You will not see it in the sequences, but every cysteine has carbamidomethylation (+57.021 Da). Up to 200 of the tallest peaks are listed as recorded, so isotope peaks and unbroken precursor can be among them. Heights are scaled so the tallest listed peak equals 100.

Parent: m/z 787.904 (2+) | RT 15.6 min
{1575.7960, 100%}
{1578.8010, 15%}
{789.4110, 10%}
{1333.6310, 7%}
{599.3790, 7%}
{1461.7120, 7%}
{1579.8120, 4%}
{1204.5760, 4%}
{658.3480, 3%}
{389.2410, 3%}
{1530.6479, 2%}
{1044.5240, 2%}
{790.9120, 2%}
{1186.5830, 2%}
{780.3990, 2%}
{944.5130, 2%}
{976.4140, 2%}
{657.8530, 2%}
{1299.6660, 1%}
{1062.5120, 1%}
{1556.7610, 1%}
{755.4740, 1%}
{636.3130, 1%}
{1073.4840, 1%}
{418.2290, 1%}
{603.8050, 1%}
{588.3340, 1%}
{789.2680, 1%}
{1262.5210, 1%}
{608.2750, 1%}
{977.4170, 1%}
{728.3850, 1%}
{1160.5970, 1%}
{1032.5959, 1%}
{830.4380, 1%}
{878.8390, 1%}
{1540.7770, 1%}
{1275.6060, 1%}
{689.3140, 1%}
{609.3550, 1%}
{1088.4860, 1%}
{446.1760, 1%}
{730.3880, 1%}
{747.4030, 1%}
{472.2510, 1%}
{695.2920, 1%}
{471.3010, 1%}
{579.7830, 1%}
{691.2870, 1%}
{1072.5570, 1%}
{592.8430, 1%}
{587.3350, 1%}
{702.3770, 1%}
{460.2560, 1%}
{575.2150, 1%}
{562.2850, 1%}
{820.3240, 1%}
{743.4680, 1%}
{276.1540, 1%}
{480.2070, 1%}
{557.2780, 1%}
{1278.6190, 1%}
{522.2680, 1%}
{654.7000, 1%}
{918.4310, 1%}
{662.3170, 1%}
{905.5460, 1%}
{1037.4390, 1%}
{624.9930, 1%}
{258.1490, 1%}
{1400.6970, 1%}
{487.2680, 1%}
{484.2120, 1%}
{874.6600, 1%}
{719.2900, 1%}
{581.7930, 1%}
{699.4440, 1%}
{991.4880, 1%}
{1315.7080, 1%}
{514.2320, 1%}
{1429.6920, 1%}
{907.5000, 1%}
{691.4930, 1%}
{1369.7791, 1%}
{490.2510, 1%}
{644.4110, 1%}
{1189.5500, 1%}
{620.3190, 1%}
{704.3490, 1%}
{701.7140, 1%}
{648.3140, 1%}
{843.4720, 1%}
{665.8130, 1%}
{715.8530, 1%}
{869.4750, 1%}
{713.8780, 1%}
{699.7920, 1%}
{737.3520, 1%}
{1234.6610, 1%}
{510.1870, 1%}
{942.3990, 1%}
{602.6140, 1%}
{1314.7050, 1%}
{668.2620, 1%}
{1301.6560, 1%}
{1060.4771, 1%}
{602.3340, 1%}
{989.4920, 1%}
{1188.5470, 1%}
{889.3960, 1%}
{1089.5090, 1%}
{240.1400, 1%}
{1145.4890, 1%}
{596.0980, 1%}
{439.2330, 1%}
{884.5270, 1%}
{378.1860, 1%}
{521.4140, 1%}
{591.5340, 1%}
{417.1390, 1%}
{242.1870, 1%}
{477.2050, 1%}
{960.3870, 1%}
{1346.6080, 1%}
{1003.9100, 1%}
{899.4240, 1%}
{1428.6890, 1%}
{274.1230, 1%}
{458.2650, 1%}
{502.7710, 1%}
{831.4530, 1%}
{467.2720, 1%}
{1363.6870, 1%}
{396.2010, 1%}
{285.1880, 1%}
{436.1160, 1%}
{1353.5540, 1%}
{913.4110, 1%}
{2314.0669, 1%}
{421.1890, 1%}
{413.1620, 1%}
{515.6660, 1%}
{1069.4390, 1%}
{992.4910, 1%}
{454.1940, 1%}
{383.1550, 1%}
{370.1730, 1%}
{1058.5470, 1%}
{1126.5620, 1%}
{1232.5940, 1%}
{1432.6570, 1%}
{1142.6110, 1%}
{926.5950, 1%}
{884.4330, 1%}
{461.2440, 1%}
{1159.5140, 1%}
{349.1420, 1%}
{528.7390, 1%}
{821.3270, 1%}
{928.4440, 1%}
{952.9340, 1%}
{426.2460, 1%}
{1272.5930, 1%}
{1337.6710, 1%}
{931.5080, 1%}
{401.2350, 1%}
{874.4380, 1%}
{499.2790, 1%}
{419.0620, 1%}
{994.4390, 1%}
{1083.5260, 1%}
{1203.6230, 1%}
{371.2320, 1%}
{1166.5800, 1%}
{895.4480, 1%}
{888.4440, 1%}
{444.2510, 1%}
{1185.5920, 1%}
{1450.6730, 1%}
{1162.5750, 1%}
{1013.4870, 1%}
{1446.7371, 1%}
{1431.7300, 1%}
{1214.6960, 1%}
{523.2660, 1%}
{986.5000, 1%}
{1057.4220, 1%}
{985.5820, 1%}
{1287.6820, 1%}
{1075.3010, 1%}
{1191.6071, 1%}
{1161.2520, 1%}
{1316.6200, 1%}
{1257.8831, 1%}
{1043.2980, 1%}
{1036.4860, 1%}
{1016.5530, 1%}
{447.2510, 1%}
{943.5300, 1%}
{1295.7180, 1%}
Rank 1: LKECCEK(+27.99)PLLEK
Est. probability: 90%
Mods: formylation on K7
Molecular formula: C67H115N17O22S2
Intensity explained: 17%
Protein: Albumin (ALB, P02768)
Residues: 299-310
Order not fixed by the main ion series: none
Peak labels:
b2: 242.19
y2-H2O: 258.15
y2: 276.15
b3: 371.23
y3: 389.24
internal-CEK(+27.99): 446.18
b7-NH3 2+: 480.21
b4-NH3: 514.23
b8-NH3 2+: 528.74
y5: 599.38
b5: 691.29
y6: 755.47
b6: 820.32
b6 13C: 821.33
y7: 884.53
b7: 976.41
b7 13C: 977.42
y8: 1044.52
b8: 1073.48
b9: 1186.58
y9: 1204.58
b10: 1299.67
y10: 1333.63
a11: 1400.70
b11: 1428.69
b11 13C: 1429.69
y11: 1461.71

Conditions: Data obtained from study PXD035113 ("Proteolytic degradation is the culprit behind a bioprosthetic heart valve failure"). The sample was obtained from Homo sapiens. Enzymatic digestion was performed using trypsin. The mass spectrometer used for acquisition was maXis.